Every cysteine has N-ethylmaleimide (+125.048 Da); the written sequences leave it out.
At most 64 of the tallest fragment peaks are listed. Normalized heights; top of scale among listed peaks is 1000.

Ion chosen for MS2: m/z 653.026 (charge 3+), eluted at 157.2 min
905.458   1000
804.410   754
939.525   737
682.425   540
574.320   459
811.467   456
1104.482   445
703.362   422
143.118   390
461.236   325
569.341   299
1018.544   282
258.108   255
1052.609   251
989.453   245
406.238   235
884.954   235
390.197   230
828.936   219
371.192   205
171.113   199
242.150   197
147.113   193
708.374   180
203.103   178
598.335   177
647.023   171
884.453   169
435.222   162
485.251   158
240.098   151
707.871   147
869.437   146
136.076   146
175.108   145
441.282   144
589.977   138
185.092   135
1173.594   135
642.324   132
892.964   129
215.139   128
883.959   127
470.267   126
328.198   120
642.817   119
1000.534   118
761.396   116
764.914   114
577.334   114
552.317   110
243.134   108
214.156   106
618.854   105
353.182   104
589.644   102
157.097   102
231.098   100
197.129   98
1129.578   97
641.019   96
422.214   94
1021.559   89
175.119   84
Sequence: KAQLQIEQLTTELANEK 99%
Calculated mass: 1956.0528 Da | Precursor neutral mass: 1956.056 Da
Fragment ions: 147.113 = y1, 390.197 = y3, 461.236 = y4, 574.320 = y5, 703.362 = y6, 804.410 = y7, 905.458 = y8, 1018.544 = y9, 328.198 = b3, 441.282 = b4, 569.341 = b5, 682.425 = b6, 811.467 = b7, 406.238 = b7++, 939.525 = b8, 470.267 = b8++, 1052.609 = b9, 577.334 = b10++, 1000.534 = y9-H2O, 1129.578 = y10-NH3, 552.317 = b5-NH3, 618.854 = b11-H2O++, 647.023 = p-H2O+++, 197.129 = internal LT-H2O, 214.156 = internal QL-CO, 215.139 = internal LT, 231.098 = internal TE, 240.098 = internal EQ-H2O, 242.150 = internal QL, 243.134 = internal IE, 258.108 = internal EQ, 353.182 = internal QIE-H2O, 371.192 = internal QIE
Probably co-isolated: TTDCYIYFR (2+), giving 175.119 = y1, 203.103 = b2, 485.251 = y3, 598.335 = y4, 761.396 = y5, 989.453 = y6, 1104.482 = y7

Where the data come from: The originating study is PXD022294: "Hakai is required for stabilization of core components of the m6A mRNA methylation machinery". The sample was obtained from Drosophila melanogaster. Experimental condition: strain: S2R+; material: cells; genotype: control knockdown (lacZ dsRNA). For digestion, trypsin was used. Spectra from Q Exactive Plus, fragmentation method HCD.